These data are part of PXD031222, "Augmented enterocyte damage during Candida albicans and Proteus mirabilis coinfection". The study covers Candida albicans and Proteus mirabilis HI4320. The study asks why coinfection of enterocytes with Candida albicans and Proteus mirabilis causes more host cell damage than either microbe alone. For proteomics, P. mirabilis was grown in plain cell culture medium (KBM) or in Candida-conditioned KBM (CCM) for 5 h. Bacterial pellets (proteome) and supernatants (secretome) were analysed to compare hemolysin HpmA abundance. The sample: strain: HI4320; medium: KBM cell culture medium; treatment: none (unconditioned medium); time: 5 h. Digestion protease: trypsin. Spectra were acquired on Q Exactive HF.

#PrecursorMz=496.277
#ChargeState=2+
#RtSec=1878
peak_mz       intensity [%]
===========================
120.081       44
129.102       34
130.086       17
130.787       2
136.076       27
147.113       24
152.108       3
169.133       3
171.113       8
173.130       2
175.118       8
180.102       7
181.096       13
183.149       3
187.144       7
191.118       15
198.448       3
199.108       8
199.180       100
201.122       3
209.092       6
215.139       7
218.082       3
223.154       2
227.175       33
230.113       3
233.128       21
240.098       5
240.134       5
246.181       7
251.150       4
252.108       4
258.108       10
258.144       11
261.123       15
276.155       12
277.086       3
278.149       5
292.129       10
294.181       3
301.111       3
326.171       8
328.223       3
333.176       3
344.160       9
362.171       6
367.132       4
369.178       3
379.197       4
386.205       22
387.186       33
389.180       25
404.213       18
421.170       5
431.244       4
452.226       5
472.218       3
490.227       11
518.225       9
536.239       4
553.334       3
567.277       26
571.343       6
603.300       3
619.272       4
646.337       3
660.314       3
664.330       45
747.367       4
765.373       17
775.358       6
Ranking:
  LLTPYQEK, confident
Mods: none
Intensity explained: 75%
Bond coverage: 6 of 7
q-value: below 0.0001
Protein's organism: Proteus mirabilis
Residues whose order the peaks leave open: none
Peak labels:
ion	m/z
a2	199.18
y5	664.33
y1-18	129.10
b2	227.18
y3-17	387.19
imm(Y)	136.08
y4	567.28
internal PYQ	389.18
y1	147.11
y3-18	386.21
internal PY-28	233.13
y3	404.21
y1-17	130.09
y6	765.37
internal PY	261.12
internal TP-18	181.10
y2	276.16
internal TPYQ	490.23
y2-18	258.14
internal YQ	292.13
internal QE	258.11
internal TPY-18	344.16
internal PYQE	518.23
internal TP	199.11
internal TP-28	171.11
internal LT	215.14
internal LT-28	187.14
internal TPY	362.17
internal YQE	421.17
internal QE-18	240.10
y6-18	747.37
internal QE-28	230.11
b3	328.22